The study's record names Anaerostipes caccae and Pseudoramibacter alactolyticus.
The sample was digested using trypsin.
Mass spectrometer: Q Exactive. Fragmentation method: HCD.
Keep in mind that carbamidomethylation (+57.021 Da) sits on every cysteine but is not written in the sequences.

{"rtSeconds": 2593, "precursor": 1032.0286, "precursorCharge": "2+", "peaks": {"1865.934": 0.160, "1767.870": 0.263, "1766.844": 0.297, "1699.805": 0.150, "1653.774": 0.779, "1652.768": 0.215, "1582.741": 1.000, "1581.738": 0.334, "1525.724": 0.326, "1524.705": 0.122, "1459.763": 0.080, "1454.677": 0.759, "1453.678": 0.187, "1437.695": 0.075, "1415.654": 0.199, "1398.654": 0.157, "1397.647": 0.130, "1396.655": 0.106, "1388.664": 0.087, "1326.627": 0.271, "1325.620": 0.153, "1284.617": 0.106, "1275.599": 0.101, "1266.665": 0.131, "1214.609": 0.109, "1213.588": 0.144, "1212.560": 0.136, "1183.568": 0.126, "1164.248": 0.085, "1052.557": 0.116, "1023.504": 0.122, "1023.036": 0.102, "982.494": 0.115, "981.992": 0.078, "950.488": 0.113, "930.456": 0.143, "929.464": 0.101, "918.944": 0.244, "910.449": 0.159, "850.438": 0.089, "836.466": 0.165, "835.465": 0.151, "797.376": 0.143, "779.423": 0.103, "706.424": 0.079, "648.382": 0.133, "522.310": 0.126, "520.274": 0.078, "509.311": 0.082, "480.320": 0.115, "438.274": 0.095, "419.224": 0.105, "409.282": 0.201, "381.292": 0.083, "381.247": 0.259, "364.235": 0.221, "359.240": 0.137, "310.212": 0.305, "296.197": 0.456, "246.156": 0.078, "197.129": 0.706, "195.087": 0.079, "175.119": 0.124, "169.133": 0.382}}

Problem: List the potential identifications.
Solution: LIHGQVMTSWLNYTSANK 0.99

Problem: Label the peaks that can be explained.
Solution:
364.24 → b3
419.22 → y4
520.27 → y5
648.38 → b6
779.42 → b7
797.38 → y7
910.45 → y8
918.94 → y16^2
950.49 → b9-NH3
1023.50 → parent-NH3^2
1183.57 → y10
1266.67 → b11
1284.62 → y11
1397.65 → y12-H2O
1398.65 → y12-NH3
1415.65 → y12
1699.81 → y15

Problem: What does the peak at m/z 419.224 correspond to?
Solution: m/z 419.224, ion y4, the last 4 residues (SANK), charge 1+.